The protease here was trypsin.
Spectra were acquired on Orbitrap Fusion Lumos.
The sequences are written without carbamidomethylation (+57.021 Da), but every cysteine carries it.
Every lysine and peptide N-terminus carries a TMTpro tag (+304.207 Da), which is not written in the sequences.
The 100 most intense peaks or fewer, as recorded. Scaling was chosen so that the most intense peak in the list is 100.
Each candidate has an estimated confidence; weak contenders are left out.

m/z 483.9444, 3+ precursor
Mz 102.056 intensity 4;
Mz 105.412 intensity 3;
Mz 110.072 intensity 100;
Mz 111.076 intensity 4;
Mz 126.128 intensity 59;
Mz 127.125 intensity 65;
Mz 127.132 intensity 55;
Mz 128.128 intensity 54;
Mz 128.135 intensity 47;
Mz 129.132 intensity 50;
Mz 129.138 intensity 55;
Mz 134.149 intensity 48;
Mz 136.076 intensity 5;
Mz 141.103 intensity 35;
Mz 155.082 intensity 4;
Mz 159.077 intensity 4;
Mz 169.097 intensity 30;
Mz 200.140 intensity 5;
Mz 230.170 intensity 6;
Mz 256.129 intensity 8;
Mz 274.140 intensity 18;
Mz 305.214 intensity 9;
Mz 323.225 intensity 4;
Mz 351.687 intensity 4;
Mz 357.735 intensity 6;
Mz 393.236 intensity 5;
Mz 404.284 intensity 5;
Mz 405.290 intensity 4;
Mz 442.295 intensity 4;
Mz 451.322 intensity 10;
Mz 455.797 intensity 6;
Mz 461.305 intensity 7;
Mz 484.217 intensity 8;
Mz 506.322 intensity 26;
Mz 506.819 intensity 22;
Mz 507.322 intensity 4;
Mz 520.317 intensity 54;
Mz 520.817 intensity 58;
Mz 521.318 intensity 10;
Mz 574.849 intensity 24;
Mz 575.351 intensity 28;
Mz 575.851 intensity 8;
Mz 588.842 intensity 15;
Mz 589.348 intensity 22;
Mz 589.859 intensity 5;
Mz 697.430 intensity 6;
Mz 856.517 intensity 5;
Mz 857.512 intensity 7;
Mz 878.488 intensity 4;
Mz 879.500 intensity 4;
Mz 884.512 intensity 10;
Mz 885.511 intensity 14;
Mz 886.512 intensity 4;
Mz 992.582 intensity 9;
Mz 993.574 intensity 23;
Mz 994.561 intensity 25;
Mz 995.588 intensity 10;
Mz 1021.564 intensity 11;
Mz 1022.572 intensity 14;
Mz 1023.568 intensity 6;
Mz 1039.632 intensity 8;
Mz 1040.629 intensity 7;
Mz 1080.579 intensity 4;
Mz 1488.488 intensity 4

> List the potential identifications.
VGPRPVEHPAS (99%)

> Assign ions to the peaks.
102.06 (E immonium); 110.07 (H immonium); 111.08 (H immonium iso1); 126.13 (reporter ion); 127.13 (reporter ion); 127.13 (reporter ion); 128.13 (reporter ion); 128.14 (reporter ion); 129.13 (reporter ion); 129.14 (reporter ion); 134.15 (reporter ion); 159.08 (y2-18); 256.13 (y3-18); 274.14 (y3); 305.21 (intact tag); 357.74 (b4(2+)); 404.28 (b1); 455.80 (b6(2+)); 461.31 (b2); 520.32 (b7(2+)); 520.82 (b7(2+) iso1); 521.32 (b7(2+) iso2); 588.84 (b8(2+)); 589.35 (b8(2+) iso1); 697.43 (b4-17); 1039.63 (b7); 1040.63 (b7 iso1)

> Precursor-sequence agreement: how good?
The theoretical value, m/z 483.9426, yields a relative error of +3.7 ppm.

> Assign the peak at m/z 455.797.
m/z 455.797 is due to b6(2+), that is, the first 6 residues (VGPRPV), charge 2+.

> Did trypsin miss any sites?
No site was missed.